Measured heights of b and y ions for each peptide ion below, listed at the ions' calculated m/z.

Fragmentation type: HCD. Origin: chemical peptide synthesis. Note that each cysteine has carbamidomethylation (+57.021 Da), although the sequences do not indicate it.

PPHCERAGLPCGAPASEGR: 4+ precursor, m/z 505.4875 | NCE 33
175.12 3 y1
195.11 2 b2
232.14 10 y2
308.66 38 y6++
361.18 3 y3
448.22 24 y4
453.21 3 b8++
509.75 61 b9++
519.25 29 y5
558.27 3 b10++
616.30 100 y6
621.80 5 y13++
638.29 8 b11++
666.80 58 b12++
687.34 2 y7
702.32 16 b13++
744.36 4 y8
1001.45 3 y10
1018.49 5 b9

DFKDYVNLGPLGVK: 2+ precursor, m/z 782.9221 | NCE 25
147.11 17 y1
303.20 17 y3
391.20 17 b3
506.22 42 b4
513.34 17 y5
570.36 58 y6
651.87 92 y12++
669.29 25 b5
683.45 17 y7
725.41 100 y13++
768.36 25 b6
797.49 67 y8
896.56 42 y9
995.48 17 b8
1059.62 42 y10
1174.65 75 y11

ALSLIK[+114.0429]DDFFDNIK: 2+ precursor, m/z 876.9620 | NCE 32
147.11 15 y1
185.13 33 b2
260.20 9 y2
272.16 55 b3
374.24 16 y3
385.24 32 b4
489.27 21 y4
498.33 8 b5
628.30 21 y9++
636.34 20 y5
684.84 28 y10++
740.47 6 b6
741.39 8 y11++
783.40 25 y6
784.90 7 y12++
855.49 2 b7
898.43 29 y7
1013.46 82 y8
1117.59 2 b9
1255.60 100 y9
1368.68 39 y10
1379.68 2 b11
1481.76 5 y11
1493.73 2 b12
1568.80 10 y12

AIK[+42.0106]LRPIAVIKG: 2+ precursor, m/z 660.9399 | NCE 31
204.13 50 y2
317.22 14 y3
355.23 5 b3
453.30 15 b8++
502.83 16 b9++
624.42 4 b5
834.56 3 b7
905.59 25 b8
966.65 3 y9
1004.66 91 b9
1117.75 100 b10
1136.75 3 y10

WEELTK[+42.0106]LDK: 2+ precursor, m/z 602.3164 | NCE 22
147.11 6 y1
262.14 9 y2
316.13 56 b2
375.22 8 y3
445.17 15 b3
545.33 11 y4
558.26 6 b4
646.38 28 y5
659.30 2 b5
759.46 26 y6
829.41 2 b6
888.50 100 y7
942.49 2 b7
1017.55 27 y8
1057.52 3 b8

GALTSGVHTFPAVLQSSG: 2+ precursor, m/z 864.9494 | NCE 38
129.07 15 b2
163.07 51 y2
242.15 95 b3
250.10 17 y3
343.20 15 b4
378.16 11 y4
487.25 10 b6
534.78 6 b11++
586.32 19 b7
723.38 54 b8
758.40 8 y8
824.43 75 b9
971.49 93 b10
1068.55 17 b11
1139.58 100 b12
1238.65 60 b13
1351.74 11 b14

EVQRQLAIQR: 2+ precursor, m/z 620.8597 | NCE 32
175.12 99 y1
229.12 11 b2
303.18 39 y2
416.26 25 y3
442.77 8 y7++
487.30 43 y4
506.80 15 y8++
513.28 24 b4
556.34 100 y9++
600.38 39 y5
641.34 15 b5
728.44 61 y6
754.42 18 b6
825.46 64 b7
938.54 51 b8
1066.60 58 b9

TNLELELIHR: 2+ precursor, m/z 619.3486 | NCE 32
175.12 76 y1
216.10 100 b2
312.18 21 y2
329.18 26 b3
425.26 17 y3
458.22 13 b4
511.80 15 y8++
538.35 25 y4
568.82 9 y9++
667.39 53 y5
780.47 86 y6
909.52 68 y7
1022.60 56 y8

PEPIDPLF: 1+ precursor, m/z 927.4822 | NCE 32
227.10 85 b2
279.17 17 y2
324.16 39 b3
376.22 100 y3
491.25 41 y4
552.27 97 b5
649.32 6 b6
701.39 79 y6
762.40 12 b7

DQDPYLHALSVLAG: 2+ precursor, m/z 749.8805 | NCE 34
147.08 55 y2
244.09 100 b2
260.16 22 y3
359.12 71 b3
470.71 12 b8++
527.25 13 b9++
570.77 25 b10++
732.32 19 b6
869.38 32 b7
940.42 70 b8
1053.50 64 b9
1140.53 72 b10
1239.60 42 b11